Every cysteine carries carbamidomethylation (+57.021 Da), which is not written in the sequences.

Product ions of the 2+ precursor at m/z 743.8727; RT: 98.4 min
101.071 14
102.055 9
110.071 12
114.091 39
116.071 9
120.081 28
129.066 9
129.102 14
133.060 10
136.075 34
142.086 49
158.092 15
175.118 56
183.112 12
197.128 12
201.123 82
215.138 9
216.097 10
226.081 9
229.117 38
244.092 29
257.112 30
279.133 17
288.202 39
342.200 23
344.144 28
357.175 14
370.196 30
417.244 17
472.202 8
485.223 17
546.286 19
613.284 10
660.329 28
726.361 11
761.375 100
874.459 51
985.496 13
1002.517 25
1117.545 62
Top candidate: (+42.01)-VDIDQLTNEEIR
Match confidence: 99%
Modifications: acetylation on the N-terminus
Formula: C62H103N17O25
Share of listed intensity explained: 77%
Bonds covered: 11 of 11
Measured neutral mass: 1485.731 Da
Residues whose order the peaks leave open: none
Annotation: 175.118 is y1, 288.202 is y2, 417.244 is y3, 546.286 is y4, 660.329 is y5, 761.375 is y6, 874.459 is y7, 1002.517 is y8, 1117.545 is y9, 142.086 is b1, 257.112 is b2, 370.196 is b3, 485.223 is b4, 613.284 is b5, 726.361 is b6, 158.092 is y1-NH3, 985.496 is y8-NH3, 114.091 is a1, 229.117 is a2, 342.200 is a3, 197.128 is int LT-H2O, 215.138 is int LT, 216.097 is int TN, 244.092 is int DQ, 344.144 is int DID, 357.175 is int IDQ, 472.202 is int DIDQ, 101.071 is immonium Q, 102.055 is immonium E

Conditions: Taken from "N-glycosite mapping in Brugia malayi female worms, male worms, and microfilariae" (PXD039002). Material from Brugia malayi was analysed. Experimental condition: material: microfilariae; time: microfilariae; treatment: PNGase F deglycosylation in 18O water; extract: total tryptic peptides (no enrichment). Protein digestion was performed with trypsin. Data were collected with HCD fragmentation on Q Exactive.